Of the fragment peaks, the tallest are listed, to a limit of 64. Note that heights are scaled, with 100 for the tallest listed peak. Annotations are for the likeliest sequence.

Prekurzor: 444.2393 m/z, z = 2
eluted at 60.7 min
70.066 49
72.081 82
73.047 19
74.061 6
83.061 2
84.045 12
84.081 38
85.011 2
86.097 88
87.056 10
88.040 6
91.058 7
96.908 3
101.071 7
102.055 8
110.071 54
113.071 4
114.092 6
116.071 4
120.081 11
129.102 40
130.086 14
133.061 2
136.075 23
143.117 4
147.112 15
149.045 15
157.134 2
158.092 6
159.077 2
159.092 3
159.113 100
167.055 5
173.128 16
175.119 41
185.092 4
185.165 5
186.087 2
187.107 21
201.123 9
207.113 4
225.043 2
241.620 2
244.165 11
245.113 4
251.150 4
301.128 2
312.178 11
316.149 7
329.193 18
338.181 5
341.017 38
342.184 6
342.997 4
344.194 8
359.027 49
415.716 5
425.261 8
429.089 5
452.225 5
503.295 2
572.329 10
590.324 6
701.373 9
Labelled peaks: 72.081 [immonium V], 84.045 [immonium E-H2O], 86.097 [immonium L/I], 102.055 [immonium E], 110.071 [immonium H], 120.081 [immonium F], 158.092 [y1-NH3], 159.113 [a2], 175.119 [y1], 187.107 [b2], 251.150 [internal-HL], 342.184 [y5-H2O^2], 425.261 [y3], 701.373 [y5]
Best hit: SVFEHLR [55%]
Observed mass: 886.464 Da

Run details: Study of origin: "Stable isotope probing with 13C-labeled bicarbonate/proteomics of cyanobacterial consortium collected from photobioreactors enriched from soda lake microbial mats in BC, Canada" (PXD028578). The sample: organism: cyanobacterial consortium (Candidatus Phormidium alkaliphilum with heterotrophic bacteria); material: cell pellet; treatment: 13C-bicarbonate (2% 13C); setting: stirred photobioreactor, 16:8 h light:dark. The digestion used trypsin. MS2 spectra: HCD, acquired on Q Exactive.